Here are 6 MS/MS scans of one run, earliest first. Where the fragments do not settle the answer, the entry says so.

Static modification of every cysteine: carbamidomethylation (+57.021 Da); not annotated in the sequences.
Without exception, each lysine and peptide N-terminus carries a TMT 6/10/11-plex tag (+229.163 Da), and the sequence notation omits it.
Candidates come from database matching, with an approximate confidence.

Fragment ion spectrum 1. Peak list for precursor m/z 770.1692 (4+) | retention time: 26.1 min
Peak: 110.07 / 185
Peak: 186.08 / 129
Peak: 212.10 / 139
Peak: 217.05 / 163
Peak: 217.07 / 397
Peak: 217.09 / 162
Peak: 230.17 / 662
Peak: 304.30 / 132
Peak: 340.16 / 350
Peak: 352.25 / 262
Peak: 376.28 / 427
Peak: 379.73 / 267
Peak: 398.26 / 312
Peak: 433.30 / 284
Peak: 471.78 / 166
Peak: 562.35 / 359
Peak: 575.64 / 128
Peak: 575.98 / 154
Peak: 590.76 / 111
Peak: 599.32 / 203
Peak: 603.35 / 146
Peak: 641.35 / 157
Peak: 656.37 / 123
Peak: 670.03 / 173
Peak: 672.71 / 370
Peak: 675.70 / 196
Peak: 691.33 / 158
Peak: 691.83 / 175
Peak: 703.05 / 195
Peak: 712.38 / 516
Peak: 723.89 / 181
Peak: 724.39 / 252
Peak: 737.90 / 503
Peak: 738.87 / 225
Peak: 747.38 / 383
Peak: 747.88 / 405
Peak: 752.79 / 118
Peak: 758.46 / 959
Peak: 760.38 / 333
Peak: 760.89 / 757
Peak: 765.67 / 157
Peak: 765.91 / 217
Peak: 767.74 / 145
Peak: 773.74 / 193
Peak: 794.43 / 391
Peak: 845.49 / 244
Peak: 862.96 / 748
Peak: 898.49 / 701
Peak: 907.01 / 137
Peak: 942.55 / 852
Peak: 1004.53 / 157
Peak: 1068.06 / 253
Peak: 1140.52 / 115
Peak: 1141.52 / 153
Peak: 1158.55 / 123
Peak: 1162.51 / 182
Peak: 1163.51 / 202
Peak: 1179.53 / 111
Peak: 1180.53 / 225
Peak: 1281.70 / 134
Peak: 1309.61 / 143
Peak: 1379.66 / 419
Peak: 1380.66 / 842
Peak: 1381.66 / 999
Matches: {"DSEVSTKPEGVHAPNQPSPVEGK isolated at M+1": "near certain, 98%"}
Monoisotopic mass: 3075.6445 Da
What each peak is:
* 376.28 = y1
* 433.30 = y2
* 562.35 = y3
* 758.46 = y5
* 379.73 = y5++
* 845.49 = y6
* 942.55 = y7
* 471.78 = y7++
* 1281.70 = y10
* 641.35 = y10++
* 747.38 = b5
* 603.35 = b7++
* 794.43 = b11++
* 862.96 = b12++
* 575.64 = b12+++
* 898.49 = b13++
* 599.32 = b13+++
* 1068.06 = b16++
* 712.38 = b16+++
* 773.74 = b18+++
* 765.67 = precursor-NH3++++
* 212.10 = internal PN
* 340.16 = internal PNQ
* 110.07 = imm H
* 230.17 = cleaved tag
* 575.98 = b12+++ M+1
* 765.91 = precursor-NH3++++ M+1

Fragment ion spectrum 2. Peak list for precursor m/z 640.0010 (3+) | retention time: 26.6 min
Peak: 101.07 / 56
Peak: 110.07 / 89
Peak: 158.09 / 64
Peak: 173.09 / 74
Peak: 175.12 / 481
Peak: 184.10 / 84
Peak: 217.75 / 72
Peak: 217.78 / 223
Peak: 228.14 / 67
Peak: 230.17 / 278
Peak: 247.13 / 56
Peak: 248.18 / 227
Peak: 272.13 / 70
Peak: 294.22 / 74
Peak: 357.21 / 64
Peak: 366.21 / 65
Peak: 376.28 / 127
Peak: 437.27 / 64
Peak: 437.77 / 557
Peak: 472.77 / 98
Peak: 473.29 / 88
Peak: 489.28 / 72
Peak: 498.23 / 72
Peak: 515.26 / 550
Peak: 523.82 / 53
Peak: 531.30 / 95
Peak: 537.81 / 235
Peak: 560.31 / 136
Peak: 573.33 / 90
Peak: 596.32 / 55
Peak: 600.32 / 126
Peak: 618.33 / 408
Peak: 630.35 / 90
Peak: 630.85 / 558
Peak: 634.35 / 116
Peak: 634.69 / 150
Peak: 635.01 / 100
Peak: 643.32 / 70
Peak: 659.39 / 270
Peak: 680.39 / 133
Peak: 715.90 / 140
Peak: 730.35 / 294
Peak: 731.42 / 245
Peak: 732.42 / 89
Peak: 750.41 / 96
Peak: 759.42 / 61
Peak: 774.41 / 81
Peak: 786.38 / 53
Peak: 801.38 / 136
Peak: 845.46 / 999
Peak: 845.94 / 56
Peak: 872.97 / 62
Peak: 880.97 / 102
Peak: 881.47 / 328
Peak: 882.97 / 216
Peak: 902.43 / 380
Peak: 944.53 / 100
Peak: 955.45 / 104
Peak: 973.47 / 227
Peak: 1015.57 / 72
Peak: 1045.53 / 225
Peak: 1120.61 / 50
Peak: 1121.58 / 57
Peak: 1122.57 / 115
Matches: {"ATESLNVATASQPGADR isolated at M+1": "near certain, 99%"}
Monoisotopic mass: 1915.9802 Da
What each peak is:
* 175.12 = y1
* 515.26 = y5
* 643.32 = y6
* 730.35 = y7
* 801.38 = y8
* 902.43 = y9
* 973.47 = y10
* 531.30 = b3
* 618.33 = b4
* 845.46 = b6
* 944.53 = b7
* 1015.57 = b8
* 158.09 = y1-NH3
* 272.13 = y2-H2O
* 498.23 = y5-NH3
* 600.32 = b4-H2O
* 173.09 = internal AT
* 228.14 = internal LN
* 101.07 = imm Q
* 230.17 = cleaved tag

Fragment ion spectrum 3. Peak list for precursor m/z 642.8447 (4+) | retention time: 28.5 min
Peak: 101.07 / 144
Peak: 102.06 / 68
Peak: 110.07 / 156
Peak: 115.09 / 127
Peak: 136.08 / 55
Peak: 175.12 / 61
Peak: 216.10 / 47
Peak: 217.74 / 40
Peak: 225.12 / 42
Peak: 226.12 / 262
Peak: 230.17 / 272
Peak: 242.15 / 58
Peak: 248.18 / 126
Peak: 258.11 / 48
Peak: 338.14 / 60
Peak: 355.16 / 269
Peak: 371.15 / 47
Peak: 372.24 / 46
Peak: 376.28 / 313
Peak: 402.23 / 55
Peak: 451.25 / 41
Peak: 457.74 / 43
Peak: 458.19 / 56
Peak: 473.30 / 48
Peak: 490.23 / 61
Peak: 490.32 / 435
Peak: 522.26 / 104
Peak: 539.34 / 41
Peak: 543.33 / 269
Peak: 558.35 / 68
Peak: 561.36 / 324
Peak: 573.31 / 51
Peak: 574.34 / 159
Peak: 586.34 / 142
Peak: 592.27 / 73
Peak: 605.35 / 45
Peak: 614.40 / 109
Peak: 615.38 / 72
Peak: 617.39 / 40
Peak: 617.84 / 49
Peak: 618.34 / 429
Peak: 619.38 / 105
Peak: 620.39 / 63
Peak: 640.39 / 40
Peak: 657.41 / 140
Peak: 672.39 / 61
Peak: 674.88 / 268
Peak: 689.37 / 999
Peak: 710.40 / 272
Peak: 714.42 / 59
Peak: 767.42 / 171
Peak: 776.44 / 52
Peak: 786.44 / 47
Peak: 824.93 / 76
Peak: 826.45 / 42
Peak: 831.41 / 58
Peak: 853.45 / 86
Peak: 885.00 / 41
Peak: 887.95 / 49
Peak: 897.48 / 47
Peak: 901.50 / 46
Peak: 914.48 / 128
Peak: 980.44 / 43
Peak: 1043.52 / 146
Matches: {"KQEEFDIANN[Deamidated]GSSQANK": "very likely, 95%"}
Monoisotopic mass: 2567.3436 Da
Mass error: +2.4 ppm
What each peak is:
* 376.28 = y1
* 490.32 = y2
* 561.36 = y3
* 618.34 = b6++
* 674.88 = b7++
* 710.40 = b8++
* 767.42 = b9++
* 824.93 = b10++
* 853.45 = b11++
* 672.39 = y4-NH3
* 887.95 = b12-H2O++
* 101.07 = imm Q
* 102.06 = imm E
* 230.17 = cleaved tag

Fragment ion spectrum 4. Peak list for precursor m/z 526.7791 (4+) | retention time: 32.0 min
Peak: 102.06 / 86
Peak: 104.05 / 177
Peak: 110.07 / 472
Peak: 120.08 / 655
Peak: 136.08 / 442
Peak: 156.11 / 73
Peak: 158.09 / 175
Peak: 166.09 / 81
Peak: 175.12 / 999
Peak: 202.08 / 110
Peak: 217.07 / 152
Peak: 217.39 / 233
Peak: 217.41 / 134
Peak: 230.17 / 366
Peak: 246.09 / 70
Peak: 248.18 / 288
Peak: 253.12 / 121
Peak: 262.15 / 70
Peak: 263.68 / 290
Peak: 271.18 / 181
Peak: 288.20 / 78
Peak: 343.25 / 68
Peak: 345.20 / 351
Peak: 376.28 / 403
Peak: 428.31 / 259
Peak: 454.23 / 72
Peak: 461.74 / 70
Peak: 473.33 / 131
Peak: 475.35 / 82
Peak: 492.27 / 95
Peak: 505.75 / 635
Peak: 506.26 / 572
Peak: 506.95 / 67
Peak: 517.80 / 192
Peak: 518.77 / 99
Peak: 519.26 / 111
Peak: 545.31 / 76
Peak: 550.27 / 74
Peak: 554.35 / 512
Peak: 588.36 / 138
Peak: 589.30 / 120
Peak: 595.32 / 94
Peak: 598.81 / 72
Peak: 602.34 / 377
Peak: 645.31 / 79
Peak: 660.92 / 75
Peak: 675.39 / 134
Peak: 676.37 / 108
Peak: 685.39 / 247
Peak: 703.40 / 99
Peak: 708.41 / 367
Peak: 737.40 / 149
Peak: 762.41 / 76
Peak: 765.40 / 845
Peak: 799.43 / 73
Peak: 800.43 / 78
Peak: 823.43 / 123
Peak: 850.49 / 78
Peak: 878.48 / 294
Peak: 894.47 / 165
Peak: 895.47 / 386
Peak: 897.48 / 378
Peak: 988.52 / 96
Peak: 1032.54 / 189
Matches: {"ISLCHGNPSFSSET[Dehydrated]K": "toss-up, 45%", "ISLCHGNPS[Dehydrated]FSSETK": "long shot, 15%", "ISLCHGNPSFSS[Dehydrated]ETK": "long shot, 15%", "ISLCHGNPSFSSE[Dehydrated]TK": "long shot, 15%"}
The peaks do not settle the modification site.
What each peak is, taking the likeliest candidate:
* 376.28 = y1
* 588.36 = y3
* 675.39 = y4
* 762.41 = y5
* 343.25 = b1
* 703.40 = b4
* 897.48 = b6
* 506.26 = b7++
* 685.39 = b4-H2O
* 589.30 = b9-H2O++
* 102.06 = imm E
* 110.07 = imm H
* 120.08 = imm F
* 230.17 = cleaved tag

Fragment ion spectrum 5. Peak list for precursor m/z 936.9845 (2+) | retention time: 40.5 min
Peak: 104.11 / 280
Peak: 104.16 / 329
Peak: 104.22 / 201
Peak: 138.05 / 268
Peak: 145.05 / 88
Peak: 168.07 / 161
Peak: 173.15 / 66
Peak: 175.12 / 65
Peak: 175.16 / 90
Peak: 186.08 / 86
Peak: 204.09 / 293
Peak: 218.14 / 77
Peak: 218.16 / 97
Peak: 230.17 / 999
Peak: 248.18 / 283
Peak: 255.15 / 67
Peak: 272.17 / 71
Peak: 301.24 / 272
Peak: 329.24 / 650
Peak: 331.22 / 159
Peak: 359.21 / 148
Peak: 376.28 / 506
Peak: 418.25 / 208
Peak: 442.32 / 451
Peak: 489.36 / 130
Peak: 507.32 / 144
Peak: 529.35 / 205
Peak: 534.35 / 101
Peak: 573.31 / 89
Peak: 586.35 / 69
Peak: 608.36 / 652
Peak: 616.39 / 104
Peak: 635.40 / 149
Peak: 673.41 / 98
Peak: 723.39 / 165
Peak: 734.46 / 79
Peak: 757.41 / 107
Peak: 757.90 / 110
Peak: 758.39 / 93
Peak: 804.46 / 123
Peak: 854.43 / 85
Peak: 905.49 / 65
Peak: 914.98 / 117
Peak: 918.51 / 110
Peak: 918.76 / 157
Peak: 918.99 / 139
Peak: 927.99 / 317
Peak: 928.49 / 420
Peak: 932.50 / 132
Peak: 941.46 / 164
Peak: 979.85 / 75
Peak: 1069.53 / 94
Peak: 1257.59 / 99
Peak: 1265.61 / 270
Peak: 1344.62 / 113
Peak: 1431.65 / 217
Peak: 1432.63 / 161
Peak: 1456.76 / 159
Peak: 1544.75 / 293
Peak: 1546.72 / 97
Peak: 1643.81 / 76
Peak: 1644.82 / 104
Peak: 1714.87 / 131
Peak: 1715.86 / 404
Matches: {"VISSGMQSMDTMK": "near certain, 99%"}
Monoisotopic mass: 1871.9561 Da
Mass error: -0.9 ppm
What each peak is:
* 376.28 = y1
* 507.32 = y2
* 608.36 = y3
* 723.39 = y4
* 854.43 = y5
* 941.46 = y6
* 1069.53 = y7
* 1257.59 = y9
* 1344.62 = y10
* 1431.65 = y11
* 1544.75 = y12
* 329.24 = b1
* 442.32 = b2
* 529.35 = b3
* 616.39 = b4
* 673.41 = b5
* 804.46 = b6
* 932.50 = b7
* 1265.61 = b10
* 301.24 = a1
* 927.99 = precursor-H2O++
* 230.17 = cleaved tag
* 928.49 = precursor-H2O++ M+1

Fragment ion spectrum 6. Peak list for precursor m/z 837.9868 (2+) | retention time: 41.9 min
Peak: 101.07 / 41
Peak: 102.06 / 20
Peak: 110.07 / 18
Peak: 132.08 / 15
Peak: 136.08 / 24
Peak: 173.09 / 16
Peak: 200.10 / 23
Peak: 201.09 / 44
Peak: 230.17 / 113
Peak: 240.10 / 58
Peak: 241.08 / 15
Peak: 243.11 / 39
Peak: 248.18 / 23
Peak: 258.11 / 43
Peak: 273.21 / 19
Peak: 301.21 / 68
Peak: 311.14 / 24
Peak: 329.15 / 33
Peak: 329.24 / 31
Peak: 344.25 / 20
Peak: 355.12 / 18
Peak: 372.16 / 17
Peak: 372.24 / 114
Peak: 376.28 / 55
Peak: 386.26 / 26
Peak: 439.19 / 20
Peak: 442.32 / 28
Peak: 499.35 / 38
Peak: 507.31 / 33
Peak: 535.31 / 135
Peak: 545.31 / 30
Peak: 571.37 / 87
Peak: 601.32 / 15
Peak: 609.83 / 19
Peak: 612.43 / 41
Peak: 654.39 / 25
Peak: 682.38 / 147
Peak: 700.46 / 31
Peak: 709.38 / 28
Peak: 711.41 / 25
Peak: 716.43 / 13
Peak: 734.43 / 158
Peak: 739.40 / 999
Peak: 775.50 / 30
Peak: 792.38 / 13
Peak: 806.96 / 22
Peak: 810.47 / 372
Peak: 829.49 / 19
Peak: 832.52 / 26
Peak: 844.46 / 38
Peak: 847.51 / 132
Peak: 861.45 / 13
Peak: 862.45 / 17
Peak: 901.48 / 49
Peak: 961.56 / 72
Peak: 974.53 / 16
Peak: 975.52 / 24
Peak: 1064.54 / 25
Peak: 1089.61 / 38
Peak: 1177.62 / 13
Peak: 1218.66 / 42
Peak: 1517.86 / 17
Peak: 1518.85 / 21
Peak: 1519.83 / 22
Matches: {"CALSEALPQVK isolated at M+1": "long shot, 30%"}
What each peak is:
* 700.46 = y4
* 507.31 = y7++
* 861.45 = b6
* 974.53 = b7
* 101.07 = imm Q
* 102.06 = imm E
* 862.45 = b6 M+1

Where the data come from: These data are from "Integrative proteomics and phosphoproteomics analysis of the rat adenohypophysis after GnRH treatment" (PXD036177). Organism: Rattus norvegicus. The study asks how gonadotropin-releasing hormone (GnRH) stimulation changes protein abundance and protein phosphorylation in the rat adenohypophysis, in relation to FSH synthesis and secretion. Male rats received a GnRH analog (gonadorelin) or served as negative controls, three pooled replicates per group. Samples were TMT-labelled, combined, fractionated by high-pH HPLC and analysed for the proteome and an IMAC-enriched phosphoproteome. Proteins were proteolysed with trypsin. The instrument was Q Exactive HF, and the fragmentation method was HCD.